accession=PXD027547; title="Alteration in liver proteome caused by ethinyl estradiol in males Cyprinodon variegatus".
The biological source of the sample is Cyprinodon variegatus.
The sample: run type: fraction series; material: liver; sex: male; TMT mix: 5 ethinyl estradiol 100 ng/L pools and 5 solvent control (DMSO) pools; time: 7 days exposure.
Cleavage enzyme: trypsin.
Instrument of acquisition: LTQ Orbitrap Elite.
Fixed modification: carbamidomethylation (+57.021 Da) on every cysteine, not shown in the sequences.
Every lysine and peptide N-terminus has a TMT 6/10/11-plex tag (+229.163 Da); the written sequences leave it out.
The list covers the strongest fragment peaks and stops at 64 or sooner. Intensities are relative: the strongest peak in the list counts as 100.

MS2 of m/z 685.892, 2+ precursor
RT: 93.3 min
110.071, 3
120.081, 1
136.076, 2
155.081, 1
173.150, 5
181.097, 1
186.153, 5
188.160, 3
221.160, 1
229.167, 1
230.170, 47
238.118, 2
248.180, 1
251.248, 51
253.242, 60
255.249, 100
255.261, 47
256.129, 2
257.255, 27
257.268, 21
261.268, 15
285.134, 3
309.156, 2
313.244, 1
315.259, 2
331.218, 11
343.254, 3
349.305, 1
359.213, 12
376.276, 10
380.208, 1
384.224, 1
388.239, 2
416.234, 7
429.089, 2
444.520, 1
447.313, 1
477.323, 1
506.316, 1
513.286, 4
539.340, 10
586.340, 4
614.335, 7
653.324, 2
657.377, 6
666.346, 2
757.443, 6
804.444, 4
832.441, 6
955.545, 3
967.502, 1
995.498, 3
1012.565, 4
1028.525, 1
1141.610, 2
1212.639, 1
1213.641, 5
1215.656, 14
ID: EGPTAFYK, almost certain
Matched intensity: 26%
Bonds covered: 6 of 7
Protein: Dicarboxylate carrier UCP2 (A0A3Q2DR56)
Location: 261-268
Taxon: Cyprinodon variegatus
Assigned peaks: Imm-F (120.081), Imm-Y (136.076), intact tag (230.170), a1 (331.218), b1 (359.213), y1 (376.276), a2 (388.239), b2 (416.234), b3 (513.286), y2 (539.340), a4 (586.340), b4 (614.335), y4 (757.443), a6 (804.444), b6 (832.441), y6 (955.545), a7 (967.502), b7 (995.498), y7 (1012.565)